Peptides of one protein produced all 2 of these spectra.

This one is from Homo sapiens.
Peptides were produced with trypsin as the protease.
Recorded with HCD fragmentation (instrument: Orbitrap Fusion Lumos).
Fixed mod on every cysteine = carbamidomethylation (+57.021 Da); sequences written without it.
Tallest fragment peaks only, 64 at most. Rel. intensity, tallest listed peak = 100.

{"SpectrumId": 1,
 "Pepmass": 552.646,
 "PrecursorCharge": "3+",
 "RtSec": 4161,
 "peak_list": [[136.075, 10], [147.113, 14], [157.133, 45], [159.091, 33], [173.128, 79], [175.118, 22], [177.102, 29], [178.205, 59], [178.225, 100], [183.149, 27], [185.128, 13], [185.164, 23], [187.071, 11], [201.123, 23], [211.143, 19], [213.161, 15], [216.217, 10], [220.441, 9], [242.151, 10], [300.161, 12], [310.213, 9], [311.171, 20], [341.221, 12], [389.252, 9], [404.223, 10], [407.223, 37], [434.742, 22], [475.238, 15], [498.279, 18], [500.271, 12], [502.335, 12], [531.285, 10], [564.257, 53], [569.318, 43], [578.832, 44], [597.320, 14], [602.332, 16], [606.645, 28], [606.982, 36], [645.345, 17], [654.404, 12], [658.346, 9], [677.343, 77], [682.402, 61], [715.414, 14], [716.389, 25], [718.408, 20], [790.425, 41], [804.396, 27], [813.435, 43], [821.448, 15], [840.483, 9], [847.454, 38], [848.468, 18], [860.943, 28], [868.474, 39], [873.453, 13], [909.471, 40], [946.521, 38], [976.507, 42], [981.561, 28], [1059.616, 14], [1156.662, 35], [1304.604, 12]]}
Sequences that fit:
  SLGEIPIVESEIK(gg)K - confident
Annotated peaks:
mz,ion
147.113,y1
389.252,y2
502.335,y3
718.408,y5
847.454,y6
946.521,y7
1059.616,y8
1156.662,y9
578.832,y9^2
201.123,b2
500.271,b5
597.320,b6
173.128,a2
310.213,internal PIV
Looks chimeric with: RVNQAIWLLCTGAR (3+), giving y1 175.118, y4 404.223, b4 498.279, y5 564.257, b5 569.318, y6 677.343, b6 682.402, y7 790.425, b7 868.474, y8 976.507, b8 981.561

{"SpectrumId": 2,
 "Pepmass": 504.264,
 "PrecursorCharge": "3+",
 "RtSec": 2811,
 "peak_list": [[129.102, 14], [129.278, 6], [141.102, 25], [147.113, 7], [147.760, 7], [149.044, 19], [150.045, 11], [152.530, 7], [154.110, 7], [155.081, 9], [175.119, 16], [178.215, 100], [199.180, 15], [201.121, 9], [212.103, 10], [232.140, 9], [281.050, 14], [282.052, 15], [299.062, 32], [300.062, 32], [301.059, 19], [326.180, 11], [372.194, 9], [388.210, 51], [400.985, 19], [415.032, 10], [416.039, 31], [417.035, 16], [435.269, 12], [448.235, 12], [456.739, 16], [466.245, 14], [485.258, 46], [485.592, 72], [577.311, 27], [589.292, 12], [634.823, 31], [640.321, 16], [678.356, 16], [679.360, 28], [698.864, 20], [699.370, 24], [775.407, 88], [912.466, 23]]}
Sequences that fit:
  K(gg)DLQHPNEFIR - confident
Annotated peaks:
mz,ion
175.119,y1
435.269,y3
678.356,y5
775.407,y6
388.210,y6^2
912.466,y7
456.739,y7^2
577.311,y9^2
634.823,y10^2

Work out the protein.
Coatomer subunit beta (COPB1, P53618).

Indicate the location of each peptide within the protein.
KDLQHPNEFIR (107-117), SLGEIPIVESEIKK (482-495).

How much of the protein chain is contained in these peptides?
25/953 residues (3%).